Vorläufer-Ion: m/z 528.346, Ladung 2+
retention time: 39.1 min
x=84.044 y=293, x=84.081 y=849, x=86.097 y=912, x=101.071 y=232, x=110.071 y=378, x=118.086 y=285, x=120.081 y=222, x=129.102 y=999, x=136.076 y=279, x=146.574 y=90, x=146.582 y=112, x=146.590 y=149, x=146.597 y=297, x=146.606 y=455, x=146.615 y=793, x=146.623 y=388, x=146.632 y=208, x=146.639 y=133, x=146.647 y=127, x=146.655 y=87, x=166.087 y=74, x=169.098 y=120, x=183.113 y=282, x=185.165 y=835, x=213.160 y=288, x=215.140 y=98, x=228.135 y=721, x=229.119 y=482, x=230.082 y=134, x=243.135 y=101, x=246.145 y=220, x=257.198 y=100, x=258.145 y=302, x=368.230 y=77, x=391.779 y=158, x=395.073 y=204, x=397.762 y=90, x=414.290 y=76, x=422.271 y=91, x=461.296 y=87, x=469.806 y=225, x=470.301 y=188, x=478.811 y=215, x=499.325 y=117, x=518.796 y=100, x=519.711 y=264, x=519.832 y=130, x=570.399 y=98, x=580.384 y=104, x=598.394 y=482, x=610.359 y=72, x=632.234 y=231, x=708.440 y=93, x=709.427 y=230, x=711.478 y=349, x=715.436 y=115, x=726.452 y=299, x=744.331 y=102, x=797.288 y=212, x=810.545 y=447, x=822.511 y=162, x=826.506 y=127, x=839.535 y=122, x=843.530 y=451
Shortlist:
- VLKKELVQV | very high
Explained intensity: 50%; Cleavages seen: 7 of 8; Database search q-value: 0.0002; From protein: Early endosome antigen 1 (EEA1, Q15075); Taxon: Homo sapiens; Stretches of unproven order: K4-E5
Interpreted peaks:
x=84.044 y=293 <immonium E-H2O>, x=84.081 y=849 <immonium K-NH3>, x=86.097 y=912 <immonium L/I>, x=101.071 y=232 <immonium Q>, x=110.071 y=378 <?>, x=118.086 y=285 <y1>, x=120.081 y=222 <?>, x=129.102 y=999 <?>, x=136.076 y=279 <?>, x=146.574 y=90 <?>, x=146.582 y=112 <?>, x=146.590 y=149 <?>, x=146.597 y=297 <?>, x=146.606 y=455 <?>, x=146.615 y=793 <?>, x=146.623 y=388 <?>, x=146.632 y=208 <?>, x=146.639 y=133 <?>, x=146.647 y=127 <?>, x=146.655 y=87 <?>, x=166.087 y=74 <?>, x=169.098 y=120 <?>, x=183.113 y=282 <?>, x=185.165 y=835 <a2>, x=213.160 y=288 <b2>, x=215.140 y=98 <?>, x=228.135 y=721 <y2-H2O>, x=229.119 y=482 <y2-NH3>, x=230.082 y=134 <?>, x=243.135 y=101 <?>, x=246.145 y=220 <y2>, x=257.198 y=100 <?>, x=258.145 y=302 <?>, x=368.230 y=77 <?>, x=391.779 y=158 <?>, x=395.073 y=204 <?>, x=397.762 y=90 <?>, x=414.290 y=76 <?>, x=422.271 y=91 <y7++>, x=461.296 y=87 <b8-NH3++>, x=469.806 y=225 <b8++>, x=470.301 y=188 <y8-NH3++>, x=478.811 y=215 <y8++>, x=499.325 y=117 <LKKE internal>, x=518.796 y=100 <?>, x=519.711 y=264 <?>, x=519.832 y=130 <p-NH3++>, x=570.399 y=98 <a5>, x=580.384 y=104 <b5-H2O>, x=598.394 y=482 <b5>, x=610.359 y=72 <?>, x=632.234 y=231 <?>, x=708.440 y=93 <?>, x=709.427 y=230 <?>, x=711.478 y=349 <b6>, x=715.436 y=115 <y6>, x=726.452 y=299 <?>, x=744.331 y=102 <?>, x=797.288 y=212 <?>, x=810.545 y=447 <b7>, x=822.511 y=162 <?>, x=826.506 y=127 <y7-NH3>, x=839.535 y=122 <?>, x=843.530 y=451 <y7>

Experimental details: Species: Homo sapiens. Experimental condition: run type: fraction series; strain: SK-N-MC expressing HLA-A*02:01; material: cells; health: Ewing sarcoma; treatment: interferon gamma; dose: 100 IU/mL; time: 24 h; extract: HLA class I peptides (bb7.2 immunoprecipitation); fraction: 6. Which protease was used? None; the peptides were measured undigested. Instrument used: Orbitrap Fusion. Fragmentation used: HCD.